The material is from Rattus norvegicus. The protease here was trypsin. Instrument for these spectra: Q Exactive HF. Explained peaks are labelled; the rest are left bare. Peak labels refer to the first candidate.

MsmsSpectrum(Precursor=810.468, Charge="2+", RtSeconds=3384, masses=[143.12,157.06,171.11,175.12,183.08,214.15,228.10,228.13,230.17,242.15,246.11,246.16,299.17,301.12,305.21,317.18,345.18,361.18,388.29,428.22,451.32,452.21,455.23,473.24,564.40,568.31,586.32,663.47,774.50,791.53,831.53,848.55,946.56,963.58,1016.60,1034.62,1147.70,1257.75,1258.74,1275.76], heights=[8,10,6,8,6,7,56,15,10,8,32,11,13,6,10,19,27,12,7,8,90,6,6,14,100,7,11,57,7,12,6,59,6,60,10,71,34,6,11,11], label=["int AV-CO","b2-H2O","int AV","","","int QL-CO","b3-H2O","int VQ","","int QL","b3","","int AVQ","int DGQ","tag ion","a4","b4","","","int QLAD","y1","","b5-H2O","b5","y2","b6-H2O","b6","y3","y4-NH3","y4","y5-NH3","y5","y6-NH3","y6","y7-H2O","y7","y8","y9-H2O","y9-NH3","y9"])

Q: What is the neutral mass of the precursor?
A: Result 1618.921 Da; calc: (m/z − 1.00728) × 2.

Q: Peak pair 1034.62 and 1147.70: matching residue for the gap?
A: It works out to 113.08, which fits leucine or isoleucine (L/I) (residue mass 113.08).

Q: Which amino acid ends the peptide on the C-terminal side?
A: K (lysine).

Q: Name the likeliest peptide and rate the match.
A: SSAVQLADGQVLK[TMTpro] 99%

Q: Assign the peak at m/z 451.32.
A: The peak at m/z 451.32 comes from y1, that is, the last residue (K), charge 1+.

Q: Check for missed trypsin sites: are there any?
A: No missed cleavages.